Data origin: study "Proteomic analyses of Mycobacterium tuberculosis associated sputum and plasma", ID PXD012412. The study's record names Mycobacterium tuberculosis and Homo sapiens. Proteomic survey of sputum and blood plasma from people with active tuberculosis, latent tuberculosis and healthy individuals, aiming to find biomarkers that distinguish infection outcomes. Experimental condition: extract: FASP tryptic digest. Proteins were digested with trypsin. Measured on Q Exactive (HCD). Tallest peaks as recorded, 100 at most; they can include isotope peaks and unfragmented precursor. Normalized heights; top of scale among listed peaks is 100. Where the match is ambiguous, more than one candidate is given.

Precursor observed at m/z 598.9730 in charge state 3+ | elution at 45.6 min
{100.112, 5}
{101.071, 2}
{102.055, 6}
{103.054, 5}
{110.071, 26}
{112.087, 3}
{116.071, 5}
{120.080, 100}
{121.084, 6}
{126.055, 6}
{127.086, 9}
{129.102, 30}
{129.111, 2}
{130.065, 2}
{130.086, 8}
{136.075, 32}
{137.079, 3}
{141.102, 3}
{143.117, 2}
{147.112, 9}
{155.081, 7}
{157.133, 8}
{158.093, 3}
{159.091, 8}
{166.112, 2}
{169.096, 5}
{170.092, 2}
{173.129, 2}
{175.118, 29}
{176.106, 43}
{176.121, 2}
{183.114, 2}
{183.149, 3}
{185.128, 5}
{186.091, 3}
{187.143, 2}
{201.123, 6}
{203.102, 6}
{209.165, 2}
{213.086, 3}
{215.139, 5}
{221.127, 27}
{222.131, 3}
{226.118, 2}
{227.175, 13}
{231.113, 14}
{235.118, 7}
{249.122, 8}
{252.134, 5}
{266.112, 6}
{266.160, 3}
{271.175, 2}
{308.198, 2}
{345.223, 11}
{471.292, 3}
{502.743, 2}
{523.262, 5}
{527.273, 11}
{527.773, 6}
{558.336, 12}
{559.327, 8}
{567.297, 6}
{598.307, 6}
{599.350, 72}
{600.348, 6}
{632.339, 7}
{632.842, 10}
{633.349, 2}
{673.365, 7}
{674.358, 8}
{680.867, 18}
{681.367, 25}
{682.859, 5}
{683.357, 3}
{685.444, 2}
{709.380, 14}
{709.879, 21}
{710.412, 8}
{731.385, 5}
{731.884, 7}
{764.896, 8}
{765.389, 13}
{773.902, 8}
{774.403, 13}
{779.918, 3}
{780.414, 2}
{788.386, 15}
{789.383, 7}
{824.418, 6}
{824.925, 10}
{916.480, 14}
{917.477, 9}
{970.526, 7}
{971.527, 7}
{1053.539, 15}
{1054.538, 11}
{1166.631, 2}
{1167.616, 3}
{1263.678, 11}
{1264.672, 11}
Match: FTEGPPLHKDDVNGIR
Confidence: almost certain, 99%
Modified residues: none | Chemical formula: C79H123N23O25 | Calculated monoisotopic mass: 1793.9060 Da | Error: -4.9 ppm | Protein: Matrix metalloproteinase-9 (MMP9, P14780) | Protein positions: 425-440 | Order not shown by the fragments: V12-N13, G14-I15
Peak assignments: imm F (120.080) | y1 (175.118) | a2 (221.127) | imm H (110.071) | y12^2 isotope (681.367) | y13^2 isotope (709.879) | y12^2 (680.867) | y7 (788.386) | y9 (1053.539) | y8 (916.480) | y13^2 (709.380) | b2-18 (231.113) | y14-17^2 (765.389) | y14^2 isotope (774.403) | y5 (558.336) | y9 isotope (1054.538) | y9^2 (527.273) | y3 (345.223) | y11 (1263.678) | y11 isotope (1264.672) | y11^2 isotope (632.842) | y15^2 isotope (824.925) | y8 isotope (917.477) | int(GP-28) (127.086) | y14-18^2 (764.896) | y14^2 (773.902) | b2 (249.122) | int(GP) (155.081) | y6 (673.365) | y7 isotope (789.383) | y11^2 (632.339) | y15^2 (824.418) | y9^2 isotope (527.773) | imm F isotope (121.084) | imm E (102.055) | int(GPP) (252.134) | imm R-17 (112.087) | int(HK) (266.160) | y1-17 (158.093) | a2 isotope (222.131) | y11^2 2nd isotope (633.349) | y2-17 (271.175) | y10 (1166.631) | y1 isotope (176.121) | int(PPL) (308.198)